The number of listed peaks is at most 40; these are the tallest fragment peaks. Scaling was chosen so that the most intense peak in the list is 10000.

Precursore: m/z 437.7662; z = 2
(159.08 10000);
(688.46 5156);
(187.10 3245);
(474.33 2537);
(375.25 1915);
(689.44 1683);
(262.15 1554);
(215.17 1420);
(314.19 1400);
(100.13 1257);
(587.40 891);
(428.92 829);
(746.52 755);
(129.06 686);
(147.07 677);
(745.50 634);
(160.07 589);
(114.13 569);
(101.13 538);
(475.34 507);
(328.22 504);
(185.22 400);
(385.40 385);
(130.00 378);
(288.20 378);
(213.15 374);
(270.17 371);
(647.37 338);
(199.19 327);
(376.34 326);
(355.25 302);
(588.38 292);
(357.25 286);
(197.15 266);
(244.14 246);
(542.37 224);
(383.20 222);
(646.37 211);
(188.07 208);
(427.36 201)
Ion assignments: 129.06: y1-H2O | 147.07: y1 | 159.08: a2 | 187.10: b2 | 244.14: y2-H2O | 262.15: y2 | 270.17: b3-H2O | 288.20: b3 | 357.25: y3-H2O | 375.25: y3 | 376.34: y3+i | 383.20: b4-H2O | 428.92: precursor-H2O(2+) | 474.33: y4 | 475.34: y4+i | 587.40: y5 | 588.38: y5+i | 688.46: y6 | 689.44: y6+i
Rank 1: SVTIVLDK
Confidence in the match: very strong
Alternative assignments: none
Theoretical neutral mass: 873.5171 Da | Explained intensity: 74% | Bonds covered: 6 of 7 | Protein: SLH domain-containing protein (Ccel_3398, B8I1Q1) | Location: 723-730 | Organism: Ruminiclostridium cellulolyticum | Order not shown by the fragments: S1-V2

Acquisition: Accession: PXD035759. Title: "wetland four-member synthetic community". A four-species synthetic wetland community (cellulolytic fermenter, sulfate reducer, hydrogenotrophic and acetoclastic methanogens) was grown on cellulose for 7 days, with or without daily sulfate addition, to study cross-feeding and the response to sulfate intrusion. The sample: organism: Ruminiclostridium cellulolyticum + Desulfovibrio vulgaris + Methanospirillum hungatei + Methanosaeta concilii; strain: H10 + Hildenborough + JF-1 + GP6; material: cells (quad-culture cell pellet); medium: modified VM medium with 10 g/L cellulose. Enzymatic digestion was performed using trypsin. These are HCD spectra acquired on LTQ Orbitrap Elite. Fragment m/z values are accurate only to about 0.5.